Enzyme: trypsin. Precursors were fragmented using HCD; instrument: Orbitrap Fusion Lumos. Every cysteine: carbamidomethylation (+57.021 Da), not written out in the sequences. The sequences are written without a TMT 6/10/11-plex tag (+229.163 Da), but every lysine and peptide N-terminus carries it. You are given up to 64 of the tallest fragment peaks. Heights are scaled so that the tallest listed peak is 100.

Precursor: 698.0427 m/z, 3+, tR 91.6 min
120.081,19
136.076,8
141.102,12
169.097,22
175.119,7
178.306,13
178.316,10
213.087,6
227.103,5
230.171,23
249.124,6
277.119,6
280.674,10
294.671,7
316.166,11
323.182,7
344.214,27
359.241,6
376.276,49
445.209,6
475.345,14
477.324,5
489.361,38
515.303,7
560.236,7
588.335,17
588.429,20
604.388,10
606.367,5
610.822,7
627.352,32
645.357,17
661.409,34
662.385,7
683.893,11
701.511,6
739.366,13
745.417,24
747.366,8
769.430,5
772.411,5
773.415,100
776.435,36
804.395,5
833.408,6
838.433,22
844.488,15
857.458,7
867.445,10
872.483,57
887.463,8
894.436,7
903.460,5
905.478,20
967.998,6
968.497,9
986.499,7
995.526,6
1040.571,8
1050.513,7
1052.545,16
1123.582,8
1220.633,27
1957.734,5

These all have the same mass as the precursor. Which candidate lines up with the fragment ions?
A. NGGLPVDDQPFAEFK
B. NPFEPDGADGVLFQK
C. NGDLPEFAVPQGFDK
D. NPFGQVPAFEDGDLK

The answer is D.

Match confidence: 0.99
Fragment ions: 376.276 y1 +K | 489.361 y2 +L | 604.388 y3 +D | 661.409 y4 +G | 776.435 y5 +D | 905.478 y6 +E | 1052.545 y7 +F | 1123.582 y8 +A | 1220.633 y9 +P | 610.822 y9^2+ | 344.214 b1 +N | 588.335 b3 +PF | 645.357 b4 +G | 773.415 b5 +Q | 872.483 b6 +V | 1040.571 b8 +PA | 887.463 y6-H2O | 627.352 b4-H2O | 745.417 a5 | 844.488 a6 | 141.102 internal PA-CO | 169.097 internal PA | 249.124 internal FE-CO | 277.119 internal FE | 316.166 internal PAF | 445.209 internal PAFE | 560.236 internal PAFED | 120.081 F immonium | 230.171 tag ion